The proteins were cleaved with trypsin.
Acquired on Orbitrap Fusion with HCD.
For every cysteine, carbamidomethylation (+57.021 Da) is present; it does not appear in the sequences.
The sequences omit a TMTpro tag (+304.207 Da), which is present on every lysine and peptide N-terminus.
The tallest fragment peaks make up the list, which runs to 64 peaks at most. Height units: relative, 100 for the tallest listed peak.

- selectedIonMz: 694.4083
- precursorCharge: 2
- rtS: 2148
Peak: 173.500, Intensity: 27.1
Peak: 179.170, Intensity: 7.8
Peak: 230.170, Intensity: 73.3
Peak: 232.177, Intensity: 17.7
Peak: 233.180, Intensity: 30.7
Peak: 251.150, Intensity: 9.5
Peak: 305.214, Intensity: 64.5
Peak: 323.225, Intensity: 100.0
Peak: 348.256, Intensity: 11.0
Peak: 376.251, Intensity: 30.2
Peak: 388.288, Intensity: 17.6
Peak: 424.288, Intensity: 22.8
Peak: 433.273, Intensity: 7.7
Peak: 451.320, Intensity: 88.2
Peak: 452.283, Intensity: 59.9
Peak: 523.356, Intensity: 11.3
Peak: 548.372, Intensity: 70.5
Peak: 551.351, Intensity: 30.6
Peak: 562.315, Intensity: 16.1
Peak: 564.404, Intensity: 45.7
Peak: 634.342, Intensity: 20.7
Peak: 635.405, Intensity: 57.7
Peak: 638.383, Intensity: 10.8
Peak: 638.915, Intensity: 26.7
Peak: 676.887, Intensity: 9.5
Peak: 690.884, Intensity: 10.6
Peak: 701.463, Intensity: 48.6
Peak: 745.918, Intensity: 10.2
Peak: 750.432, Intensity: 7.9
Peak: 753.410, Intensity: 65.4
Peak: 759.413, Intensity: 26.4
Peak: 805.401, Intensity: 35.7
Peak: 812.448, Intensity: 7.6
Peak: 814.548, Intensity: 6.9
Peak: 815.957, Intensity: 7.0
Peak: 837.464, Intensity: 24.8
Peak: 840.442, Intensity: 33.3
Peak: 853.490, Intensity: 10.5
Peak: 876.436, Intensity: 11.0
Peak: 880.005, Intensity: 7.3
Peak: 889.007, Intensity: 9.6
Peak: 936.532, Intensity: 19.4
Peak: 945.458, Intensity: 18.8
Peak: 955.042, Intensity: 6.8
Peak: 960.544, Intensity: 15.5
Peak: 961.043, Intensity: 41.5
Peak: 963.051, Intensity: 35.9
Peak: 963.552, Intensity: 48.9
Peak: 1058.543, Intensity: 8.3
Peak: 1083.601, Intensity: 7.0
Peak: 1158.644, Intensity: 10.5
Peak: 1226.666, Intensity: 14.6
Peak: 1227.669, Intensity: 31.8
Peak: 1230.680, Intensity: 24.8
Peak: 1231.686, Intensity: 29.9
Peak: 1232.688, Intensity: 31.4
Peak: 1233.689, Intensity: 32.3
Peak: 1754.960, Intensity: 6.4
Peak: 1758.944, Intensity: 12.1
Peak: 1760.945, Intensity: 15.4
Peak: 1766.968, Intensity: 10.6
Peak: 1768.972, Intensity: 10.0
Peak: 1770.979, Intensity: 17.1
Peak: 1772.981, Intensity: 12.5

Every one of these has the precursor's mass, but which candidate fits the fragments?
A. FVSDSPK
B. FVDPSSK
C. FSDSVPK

Candidate A, FVSDSPK. For the b and y ions, the match counts are 11 for A, 5 for B and 5 for C.

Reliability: confident
Fragment matches: 305.214 = intact tag, 424.288 = a1, 451.320 = y1, 452.283 = b1, 523.356 = a2, 548.372 = y2, 551.351 = b2, 635.405 = y3, 638.383 = b3, 750.432 = y4, 753.410 = b4, 812.448 = a5, 837.464 = y5, 840.442 = b5, 936.532 = y6